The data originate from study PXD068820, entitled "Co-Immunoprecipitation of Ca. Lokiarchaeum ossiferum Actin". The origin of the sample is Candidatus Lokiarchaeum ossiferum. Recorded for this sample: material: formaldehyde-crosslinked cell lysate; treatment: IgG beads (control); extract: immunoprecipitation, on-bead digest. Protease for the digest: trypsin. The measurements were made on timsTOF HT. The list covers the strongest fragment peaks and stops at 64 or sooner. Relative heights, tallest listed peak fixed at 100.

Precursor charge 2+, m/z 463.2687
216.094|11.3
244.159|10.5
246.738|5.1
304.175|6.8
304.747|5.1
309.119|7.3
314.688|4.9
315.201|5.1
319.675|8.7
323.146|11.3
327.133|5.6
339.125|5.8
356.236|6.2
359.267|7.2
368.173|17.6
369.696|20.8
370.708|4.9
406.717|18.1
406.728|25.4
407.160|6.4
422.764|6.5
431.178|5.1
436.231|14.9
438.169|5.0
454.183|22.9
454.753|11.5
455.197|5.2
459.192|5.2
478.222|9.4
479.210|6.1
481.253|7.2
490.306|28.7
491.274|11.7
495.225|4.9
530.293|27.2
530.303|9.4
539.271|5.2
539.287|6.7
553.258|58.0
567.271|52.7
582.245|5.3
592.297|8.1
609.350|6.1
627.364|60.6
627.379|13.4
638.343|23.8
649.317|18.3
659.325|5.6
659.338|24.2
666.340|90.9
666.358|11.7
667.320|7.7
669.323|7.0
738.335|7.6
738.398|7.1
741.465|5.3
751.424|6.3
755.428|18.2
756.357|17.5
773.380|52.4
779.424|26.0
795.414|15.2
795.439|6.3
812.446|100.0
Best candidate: IGQHMVLK
Confidence: almost certain, 99%
Monoisotopic mass: 924.5215 Da
Precursor mass error: +1.4 ppm
Intensity explained: 51%
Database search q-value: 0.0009
Protein's organism: Candidatus Lokiarchaeum
Measured neutral mass: 924.523 Da
Peak labels: int. GQH at 323.146, y3 at 359.267, int. HMV at 368.173, y7++ at 406.728, b4 at 436.231, precursor-NH3++ at 454.753, y4 at 490.306, b5 at 567.271, y5 at 627.364, a6 at 638.343, b6-NH3 at 649.317, b6 at 666.340, y6-NH3 at 738.398, y6 at 755.428, b7 at 779.424, y7-NH3 at 795.414, y7 at 812.446